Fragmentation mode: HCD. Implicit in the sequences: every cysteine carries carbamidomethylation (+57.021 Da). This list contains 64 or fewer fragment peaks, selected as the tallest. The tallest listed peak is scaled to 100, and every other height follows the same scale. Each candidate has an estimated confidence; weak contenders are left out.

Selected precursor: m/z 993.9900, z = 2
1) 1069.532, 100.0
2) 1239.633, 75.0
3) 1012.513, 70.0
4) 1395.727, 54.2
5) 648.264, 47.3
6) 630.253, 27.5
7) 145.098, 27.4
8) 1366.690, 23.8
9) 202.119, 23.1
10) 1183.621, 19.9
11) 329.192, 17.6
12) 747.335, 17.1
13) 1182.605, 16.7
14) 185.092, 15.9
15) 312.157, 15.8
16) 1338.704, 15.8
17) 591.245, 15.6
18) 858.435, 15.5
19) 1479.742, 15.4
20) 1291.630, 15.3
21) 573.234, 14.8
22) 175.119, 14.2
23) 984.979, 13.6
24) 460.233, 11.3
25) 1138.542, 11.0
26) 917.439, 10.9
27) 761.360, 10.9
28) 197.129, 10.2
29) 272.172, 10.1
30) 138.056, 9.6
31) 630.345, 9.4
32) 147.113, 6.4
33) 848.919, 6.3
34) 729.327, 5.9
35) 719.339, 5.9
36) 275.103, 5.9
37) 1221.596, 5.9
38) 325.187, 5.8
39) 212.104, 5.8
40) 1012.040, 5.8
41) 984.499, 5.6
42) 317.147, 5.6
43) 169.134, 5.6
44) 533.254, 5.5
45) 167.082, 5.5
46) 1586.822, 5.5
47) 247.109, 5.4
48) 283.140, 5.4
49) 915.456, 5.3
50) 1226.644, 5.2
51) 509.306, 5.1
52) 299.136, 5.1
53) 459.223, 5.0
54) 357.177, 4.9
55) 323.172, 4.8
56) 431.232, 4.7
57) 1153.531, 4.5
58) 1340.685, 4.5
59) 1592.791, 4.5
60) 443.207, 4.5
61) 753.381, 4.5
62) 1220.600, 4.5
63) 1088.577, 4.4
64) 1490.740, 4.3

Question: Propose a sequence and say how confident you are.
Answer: QYDGKGVGLGPGPMGLMGPR
Match probability: 90%

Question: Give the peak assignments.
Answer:
m/z 175.119: y1
m/z 212.104: internal GPG
m/z 272.172: y2
m/z 275.103: b2-NH3
m/z 325.187: internal GLGP
m/z 329.192: y3
m/z 443.207: y4-NH3
m/z 460.233: y4
m/z 630.345: y6
m/z 858.435: y8
m/z 915.456: y9
m/z 1012.513: y10
m/z 1069.532: y11
m/z 1182.605: y12
m/z 1239.633: y13
m/z 1338.704: y14
m/z 1395.727: y15